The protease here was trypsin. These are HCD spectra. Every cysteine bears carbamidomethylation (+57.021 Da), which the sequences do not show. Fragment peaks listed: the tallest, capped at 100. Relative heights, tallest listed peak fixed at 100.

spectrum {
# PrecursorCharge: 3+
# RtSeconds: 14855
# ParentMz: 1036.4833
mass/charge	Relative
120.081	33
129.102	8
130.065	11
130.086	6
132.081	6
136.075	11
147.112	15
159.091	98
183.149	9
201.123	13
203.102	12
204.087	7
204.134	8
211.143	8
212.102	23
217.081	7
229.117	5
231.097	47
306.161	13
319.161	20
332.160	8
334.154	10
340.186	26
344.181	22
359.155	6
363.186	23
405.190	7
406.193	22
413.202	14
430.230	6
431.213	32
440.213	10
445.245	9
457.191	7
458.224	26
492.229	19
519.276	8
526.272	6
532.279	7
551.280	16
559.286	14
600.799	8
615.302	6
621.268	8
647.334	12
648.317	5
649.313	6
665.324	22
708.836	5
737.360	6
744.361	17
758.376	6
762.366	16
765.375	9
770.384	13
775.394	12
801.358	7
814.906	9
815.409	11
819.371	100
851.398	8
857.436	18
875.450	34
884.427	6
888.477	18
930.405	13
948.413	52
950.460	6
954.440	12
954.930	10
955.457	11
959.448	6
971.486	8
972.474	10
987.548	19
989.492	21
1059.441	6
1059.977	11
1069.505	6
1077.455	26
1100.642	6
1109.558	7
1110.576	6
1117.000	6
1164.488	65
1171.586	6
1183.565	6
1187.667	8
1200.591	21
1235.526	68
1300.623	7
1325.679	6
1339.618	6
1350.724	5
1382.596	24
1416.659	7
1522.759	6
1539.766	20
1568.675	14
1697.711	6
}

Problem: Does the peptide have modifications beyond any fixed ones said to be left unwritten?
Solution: No, nothing to report.

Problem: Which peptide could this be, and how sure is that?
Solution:
#1 TELSPSFINPNPLEWFASEEPTEESEK: very strong

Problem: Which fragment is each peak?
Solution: 147.11 is y1, 363.19 is y3, 492.23 is y4, 621.27 is y5, 819.37 is y7, 948.41 is y8, 1077.46 is y9, 1164.49 is y10, 1235.53 is y11, 1382.60 is y12, 1568.68 is y13, 1697.71 is y14, 1059.98 is y18^2, 1117.00 is y19^2, 231.10 is b2, 344.18 is b3, 431.21 is b4, 615.30 is b6, 762.37 is b7, 875.45 is b8, 989.49 is b9, 1200.59 is b11, 1539.77 is b14, 129.10 is y1-H2O, 130.09 is y1-NH3, 801.36 is y7-H2O, 930.41 is y8-H2O, 1059.44 is y9-H2O, 413.20 is b4-H2O, 744.36 is b7-H2O, 857.44 is b8-H2O, 971.49 is b9-H2O, 972.47 is b9-NH3, 1183.57 is b11-NH3, 203.10 is a2, 183.15 is PL-CO internal, 201.12 is LS internal, 211.14 is PL internal, 212.10 is NP internal, 217.08 is SE internal, 306.16 is WF-CO internal, 332.16 is PSF internal, 334.15 is WF internal, 340.19 is PLE internal, 405.19 is WFA internal, 445.25 is PSFI internal, 457.19 is EEPT internal, 551.28 is PNPLE internal, 559.29 is PSFIN internal, 737.36 is PNPLEW internal, 120.08 is F immonium, 159.09 is W immonium

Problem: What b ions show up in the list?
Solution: b2, b3, b4, b6, b7, b8, b9, b11 and b14.

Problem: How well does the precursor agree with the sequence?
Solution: The calculated m/z is 1036.4838, so the error is -0.5 ppm.

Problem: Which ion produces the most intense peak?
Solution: The signal at m/z 819.371 is annotated y7: the last 7 residues (PTEESEK), charge 1+.